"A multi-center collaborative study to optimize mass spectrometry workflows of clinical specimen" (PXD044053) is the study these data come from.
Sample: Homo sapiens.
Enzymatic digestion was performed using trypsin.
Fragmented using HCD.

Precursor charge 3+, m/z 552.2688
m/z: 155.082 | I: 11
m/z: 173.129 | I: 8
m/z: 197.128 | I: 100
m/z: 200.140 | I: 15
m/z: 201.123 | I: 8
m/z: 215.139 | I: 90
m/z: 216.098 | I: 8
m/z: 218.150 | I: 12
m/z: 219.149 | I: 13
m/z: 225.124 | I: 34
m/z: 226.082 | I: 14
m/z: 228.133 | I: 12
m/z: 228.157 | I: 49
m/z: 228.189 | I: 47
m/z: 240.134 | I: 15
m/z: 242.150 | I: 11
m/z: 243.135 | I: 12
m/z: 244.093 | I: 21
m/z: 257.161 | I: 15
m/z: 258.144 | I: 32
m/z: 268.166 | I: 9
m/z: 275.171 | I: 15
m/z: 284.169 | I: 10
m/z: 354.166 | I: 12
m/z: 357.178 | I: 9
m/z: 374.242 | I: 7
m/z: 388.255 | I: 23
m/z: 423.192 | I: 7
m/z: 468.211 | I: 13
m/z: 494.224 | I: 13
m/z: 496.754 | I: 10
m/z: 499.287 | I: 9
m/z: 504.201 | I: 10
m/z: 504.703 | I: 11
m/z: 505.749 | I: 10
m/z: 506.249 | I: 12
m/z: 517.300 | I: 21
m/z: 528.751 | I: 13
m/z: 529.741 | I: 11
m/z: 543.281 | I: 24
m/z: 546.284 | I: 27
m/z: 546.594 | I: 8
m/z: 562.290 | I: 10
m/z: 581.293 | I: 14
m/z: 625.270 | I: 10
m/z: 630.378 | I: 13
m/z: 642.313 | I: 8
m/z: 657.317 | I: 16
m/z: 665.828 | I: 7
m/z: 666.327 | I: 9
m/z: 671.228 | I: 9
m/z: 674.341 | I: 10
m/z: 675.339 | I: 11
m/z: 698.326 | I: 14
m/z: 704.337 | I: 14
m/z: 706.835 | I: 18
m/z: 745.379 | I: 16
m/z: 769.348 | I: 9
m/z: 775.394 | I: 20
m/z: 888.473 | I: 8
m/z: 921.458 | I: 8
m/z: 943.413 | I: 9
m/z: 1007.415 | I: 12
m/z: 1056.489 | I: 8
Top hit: ELENLAAM(ox)DLELQK, carrying a sodium ion in place of a proton (+21.982 Da) at an undetermined site
Probability correct: 90%
Marked peaks: 215.139 (a_2), 225.124 (b_2-H2O), 243.135 (b_2), 257.161 (y_2-H2O), 258.144 (y_2-NH3), 275.171 (y_2), 354.166 (b_3-H2O), 388.255 (y_3), 468.211 (b_4-H2O), 496.754 (y_9-CH4SO^2+), 499.287 (y_4-H2O), 517.300 (y_4), 528.751 (y_9^2+), 546.594 (precursor-NH3^3+), 581.293 (b_5-H2O), 630.378 (y_5), 642.313 (y_11^2+), 698.326 (y_12-NH3^2+), 706.835 (y_12^2+), 921.458 (y_8-CH4SO), 1007.415 (b_9-H2O), 1056.489 (y_9)